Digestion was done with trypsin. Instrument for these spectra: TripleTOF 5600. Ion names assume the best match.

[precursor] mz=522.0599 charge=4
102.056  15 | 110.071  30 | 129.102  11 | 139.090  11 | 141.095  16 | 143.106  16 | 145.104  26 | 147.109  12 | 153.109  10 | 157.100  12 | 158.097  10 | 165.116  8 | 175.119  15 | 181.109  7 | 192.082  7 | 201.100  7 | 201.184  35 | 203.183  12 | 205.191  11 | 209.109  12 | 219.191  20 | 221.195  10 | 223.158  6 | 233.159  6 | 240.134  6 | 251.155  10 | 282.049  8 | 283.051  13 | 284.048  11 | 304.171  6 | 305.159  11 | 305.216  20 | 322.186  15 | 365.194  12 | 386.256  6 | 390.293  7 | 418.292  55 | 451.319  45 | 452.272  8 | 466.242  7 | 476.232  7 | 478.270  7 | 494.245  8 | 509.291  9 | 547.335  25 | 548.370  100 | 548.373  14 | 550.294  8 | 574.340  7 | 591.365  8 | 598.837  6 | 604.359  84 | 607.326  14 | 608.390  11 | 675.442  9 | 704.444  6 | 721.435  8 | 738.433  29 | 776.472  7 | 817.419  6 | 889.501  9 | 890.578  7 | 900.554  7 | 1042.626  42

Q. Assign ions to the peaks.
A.
451.319  y1
548.370  y2
776.472  y4
418.292  b1
547.335  b2
604.359  b3
889.501  b6
598.837  b9++
322.186  int. AHI
365.194  int. GVAH
102.056  imm. E
110.071  imm. H

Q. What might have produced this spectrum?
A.
#1 [+304.2054]-LEGVEGVAHIIDPK[+304.2054] - 99%

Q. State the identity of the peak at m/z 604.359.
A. The peak at m/z 604.359 comes from b3, that is, the first 3 residues (LEG), charge 1+.